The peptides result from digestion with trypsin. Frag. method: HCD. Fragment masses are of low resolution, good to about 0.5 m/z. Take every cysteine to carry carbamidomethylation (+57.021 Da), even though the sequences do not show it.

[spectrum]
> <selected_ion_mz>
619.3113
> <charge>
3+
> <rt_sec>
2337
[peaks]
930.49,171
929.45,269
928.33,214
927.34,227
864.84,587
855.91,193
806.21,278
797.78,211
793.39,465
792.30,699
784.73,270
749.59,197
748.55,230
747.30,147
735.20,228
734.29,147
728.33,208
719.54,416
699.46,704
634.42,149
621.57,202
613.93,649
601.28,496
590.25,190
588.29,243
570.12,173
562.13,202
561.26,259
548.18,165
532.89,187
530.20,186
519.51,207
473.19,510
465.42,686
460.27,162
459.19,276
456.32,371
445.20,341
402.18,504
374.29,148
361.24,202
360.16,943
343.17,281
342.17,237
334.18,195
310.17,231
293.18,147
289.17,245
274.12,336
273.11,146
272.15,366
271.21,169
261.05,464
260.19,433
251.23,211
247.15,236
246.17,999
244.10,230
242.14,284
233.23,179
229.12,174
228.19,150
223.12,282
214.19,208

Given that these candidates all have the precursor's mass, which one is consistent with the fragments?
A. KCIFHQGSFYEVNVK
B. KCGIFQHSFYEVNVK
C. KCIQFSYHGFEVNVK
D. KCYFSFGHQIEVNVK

C, peptide KCIQFSYHGFEVNVK. b and y ions matched to peaks: 13 for A, 13 for B, 22 for C and 12 for D.

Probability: 0.99
Assignments: 229.12 is y2-NH3 | 246.17 is y2 | 261.05 is a2 | 289.17 is b2 | 342.17 is y3-H2O | 343.17 is y3-NH3 | 360.16 is y3 | 361.24 is y3 isotope | 402.18 is b3 | 459.19 is y4 | 465.42 is y8++ | 530.20 is b4 | 532.89 is b8++ | 561.26 is b9++ | 588.29 is y5 | 590.25 is y10++ | 699.46 is b11++ | 728.33 is y12++ | 747.30 is b6-NH3 | 792.30 is y7 | 793.39 is y7 isotope | 864.84 is y14++ | 927.34 is b7 | 929.45 is y8 | 930.49 is y8 isotope